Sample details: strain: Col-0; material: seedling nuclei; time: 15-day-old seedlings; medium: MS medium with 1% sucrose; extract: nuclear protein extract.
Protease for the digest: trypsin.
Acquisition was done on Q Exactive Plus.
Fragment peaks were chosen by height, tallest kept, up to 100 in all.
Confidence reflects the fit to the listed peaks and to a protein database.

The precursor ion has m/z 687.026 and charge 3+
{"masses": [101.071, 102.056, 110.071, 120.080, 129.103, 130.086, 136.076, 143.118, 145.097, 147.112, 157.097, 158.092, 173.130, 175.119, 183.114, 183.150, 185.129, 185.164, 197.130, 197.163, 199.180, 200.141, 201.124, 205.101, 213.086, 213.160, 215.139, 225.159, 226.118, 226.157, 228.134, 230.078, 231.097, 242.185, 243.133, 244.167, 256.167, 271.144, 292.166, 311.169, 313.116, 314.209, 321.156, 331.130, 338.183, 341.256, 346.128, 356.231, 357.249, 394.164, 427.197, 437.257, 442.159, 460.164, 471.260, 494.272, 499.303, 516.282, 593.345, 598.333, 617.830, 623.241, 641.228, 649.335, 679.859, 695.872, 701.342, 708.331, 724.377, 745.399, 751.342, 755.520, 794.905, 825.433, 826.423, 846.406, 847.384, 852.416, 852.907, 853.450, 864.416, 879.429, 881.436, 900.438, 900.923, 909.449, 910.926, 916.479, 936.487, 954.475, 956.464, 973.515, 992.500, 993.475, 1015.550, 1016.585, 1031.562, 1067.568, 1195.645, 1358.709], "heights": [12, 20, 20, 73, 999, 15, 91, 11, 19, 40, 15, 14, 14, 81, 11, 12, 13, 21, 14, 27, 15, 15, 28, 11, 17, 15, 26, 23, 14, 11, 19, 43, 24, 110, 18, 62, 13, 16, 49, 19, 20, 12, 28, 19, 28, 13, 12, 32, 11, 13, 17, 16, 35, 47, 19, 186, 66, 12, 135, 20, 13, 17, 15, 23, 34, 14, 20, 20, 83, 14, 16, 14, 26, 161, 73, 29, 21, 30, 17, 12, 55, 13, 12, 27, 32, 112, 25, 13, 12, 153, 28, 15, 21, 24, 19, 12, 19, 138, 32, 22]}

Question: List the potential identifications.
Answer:
1. LKNDTEYKLETMVGVYR	0.98

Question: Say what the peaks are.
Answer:
| m/z | ion |
|---|---|
| 102.056 | immonium E |
| 129.103 | int. VG-CO |
| 136.076 | immonium Y |
| 157.097 | int. VG |
| 158.092 | y1-NH3 |
| 175.119 | y1 |
| 213.086 | int. TE-H2O |
| 215.139 | int. LE-CO |
| 225.159 | b2-NH3 |
| 230.078 | int. ND |
| 231.097 | int. TE |
| 242.185 | b2 |
| 243.133 | int. LE |
| 256.167 | int. VGV |
| 292.166 | int. YK |
| 321.156 | y2-NH3 |
| 338.183 | y2 |
| 346.128 | int. DTE |
| 356.231 | b3 |
| 394.164 | int. TEY |
| 437.257 | y3 |
| 471.260 | b4 |
| 494.272 | y4 |
| 593.345 | y5 |
| 598.333 | y10^2 |
| 617.830 | b10^2 |
| 679.859 | y11^2 |
| 701.342 | b6 |
| 724.377 | y6 |
| 794.905 | y13^2 |
| 825.433 | y7 |
| 846.406 | b7-H2O |
| 847.384 | b7-NH3 |
| 852.416 | y14^2 |
| 864.416 | b7 |
| 900.438 | y15-H2O^2 |
| 900.923 | y15-NH3^2 |
| 909.449 | y15^2 |
| 954.475 | y8 |
| 992.500 | b8 |
| 1067.568 | y9 |
| 1195.645 | y10 |
| 1358.709 | y11 |

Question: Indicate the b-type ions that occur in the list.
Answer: b2, b3, b4, b6, b7, b8 and b10.

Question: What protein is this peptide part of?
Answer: Small ribosomal subunit protein eS7y (RPS7B, Q9M885), residues 159 to 175.

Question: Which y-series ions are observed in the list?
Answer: y1, y2, y3, y4, y5, y6, y7, y8, y9, y10, y11, y13, y14 and y15.

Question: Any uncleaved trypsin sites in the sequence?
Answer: The chain stayed uncut after K2 and K8, which makes 2.